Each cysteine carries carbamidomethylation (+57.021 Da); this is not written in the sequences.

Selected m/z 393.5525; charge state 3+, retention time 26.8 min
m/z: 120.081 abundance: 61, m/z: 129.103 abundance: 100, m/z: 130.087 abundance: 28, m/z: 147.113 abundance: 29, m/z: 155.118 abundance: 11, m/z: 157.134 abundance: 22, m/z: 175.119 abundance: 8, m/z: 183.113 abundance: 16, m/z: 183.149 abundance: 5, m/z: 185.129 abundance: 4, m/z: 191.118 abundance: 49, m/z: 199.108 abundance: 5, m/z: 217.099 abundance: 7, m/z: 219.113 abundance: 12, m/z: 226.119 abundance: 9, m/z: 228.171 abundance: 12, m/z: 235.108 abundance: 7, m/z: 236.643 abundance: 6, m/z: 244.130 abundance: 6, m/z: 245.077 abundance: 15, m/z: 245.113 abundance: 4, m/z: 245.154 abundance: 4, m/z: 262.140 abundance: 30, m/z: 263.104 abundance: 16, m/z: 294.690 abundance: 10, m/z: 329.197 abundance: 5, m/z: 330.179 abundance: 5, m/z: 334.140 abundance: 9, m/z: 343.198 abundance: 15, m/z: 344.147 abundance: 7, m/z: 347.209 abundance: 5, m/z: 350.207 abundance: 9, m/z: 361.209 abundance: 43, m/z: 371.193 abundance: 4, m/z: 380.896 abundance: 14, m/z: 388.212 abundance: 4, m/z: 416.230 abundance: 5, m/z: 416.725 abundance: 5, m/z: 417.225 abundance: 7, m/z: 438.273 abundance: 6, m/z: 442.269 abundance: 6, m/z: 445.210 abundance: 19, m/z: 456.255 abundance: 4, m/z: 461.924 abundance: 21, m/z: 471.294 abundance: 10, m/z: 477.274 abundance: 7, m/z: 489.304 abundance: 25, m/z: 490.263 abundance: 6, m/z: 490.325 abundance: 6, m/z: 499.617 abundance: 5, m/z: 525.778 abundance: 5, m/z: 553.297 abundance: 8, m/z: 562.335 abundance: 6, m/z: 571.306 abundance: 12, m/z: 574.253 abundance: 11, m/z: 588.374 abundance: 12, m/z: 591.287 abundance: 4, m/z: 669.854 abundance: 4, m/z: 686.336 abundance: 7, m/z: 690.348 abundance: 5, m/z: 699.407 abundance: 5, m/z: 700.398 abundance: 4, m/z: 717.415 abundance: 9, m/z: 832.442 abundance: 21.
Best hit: KAFDEVKVDK (confident)
Cleavages seen: 9 of 9 | Source protein: Pleckstrin homology domain-containing family O member 2 (PLEKHO2, Q8TD55) | Residues: 124-133 | Organism: Homo sapiens | Order not shown by the fragments: none
Labelled peaks:
129.103,y1-H2O
120.081,imm(F)
191.118,AF-CO internal
361.209,y3
262.140,y2
147.113,y1
130.087,y1-NH3
489.304,y4
832.442,y7
445.210,b4-NH3
183.113,b2-NH3
263.104,FD internal
343.198,y3-H2O
245.077,DE internal
228.171,VK internal
588.374,y5
219.113,AF internal
574.253,b5-NH3
294.690,y5 2+
471.294,y4-H2O
717.415,y6
334.140,AFD internal
350.207,y6-H2O 2+
344.147,DEV internal
235.108,FD-CO internal
490.263,y8 2+
236.643,y4-NH3 2+
244.130,y2-H2O
442.269,VKVD internal
699.407,y6-H2O
330.179,b3-NH3
329.197,b3-H2O
347.209,b3
690.348,b6
525.778,y9 2+
416.725,y7 2+
245.113,y2-NH3
245.154,y4 2+

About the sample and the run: The origin of the sample is Homo sapiens. For these spectra the fragmentation method was HCD.